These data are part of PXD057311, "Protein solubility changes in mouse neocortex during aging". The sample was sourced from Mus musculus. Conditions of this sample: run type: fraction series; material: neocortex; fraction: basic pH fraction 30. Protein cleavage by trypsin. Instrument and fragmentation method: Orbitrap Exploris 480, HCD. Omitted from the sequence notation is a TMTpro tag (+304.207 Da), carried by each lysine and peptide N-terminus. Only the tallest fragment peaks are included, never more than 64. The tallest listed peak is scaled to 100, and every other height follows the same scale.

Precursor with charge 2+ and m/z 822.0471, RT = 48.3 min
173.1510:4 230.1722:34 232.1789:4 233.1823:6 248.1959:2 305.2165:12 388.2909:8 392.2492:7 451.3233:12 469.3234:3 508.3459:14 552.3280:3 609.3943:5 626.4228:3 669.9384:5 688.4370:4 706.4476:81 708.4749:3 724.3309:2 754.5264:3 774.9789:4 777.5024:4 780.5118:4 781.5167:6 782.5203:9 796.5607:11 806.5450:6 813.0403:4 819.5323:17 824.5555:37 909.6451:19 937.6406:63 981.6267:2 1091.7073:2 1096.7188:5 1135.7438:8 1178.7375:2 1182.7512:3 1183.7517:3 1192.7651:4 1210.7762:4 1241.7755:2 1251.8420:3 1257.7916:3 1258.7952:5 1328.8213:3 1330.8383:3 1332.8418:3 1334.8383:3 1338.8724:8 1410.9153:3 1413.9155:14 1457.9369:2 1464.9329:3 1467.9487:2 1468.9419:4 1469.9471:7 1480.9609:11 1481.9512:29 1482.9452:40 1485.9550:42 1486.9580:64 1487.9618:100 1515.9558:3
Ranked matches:
- SKLPTGK (99%)
Molecular formula: C56[13C]21H134N12[15N]6O19; Matched intensity: 39%; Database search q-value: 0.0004; Taxon: Mus musculus; Precursor neutral mass: 1642.080 Da
Assigned peaks:
- 451.3233: y1
- 508.3459: y2
- 609.3943: y3
- 706.4476: y4
- 819.5323: y5
- 1251.8420: y6
- 626.4228: y6(2+)
- 392.2492: b1
- 824.5555: b2
- 937.6406: b3
- 1135.7438: b5
- 1192.7651: b6
- 688.4370: y4-H2O
- 806.5450: b2-H2O
- 796.5607: a2
- 909.6451: a3
- 813.0403: precursor-H2O(2+)
- 305.2165: whole tag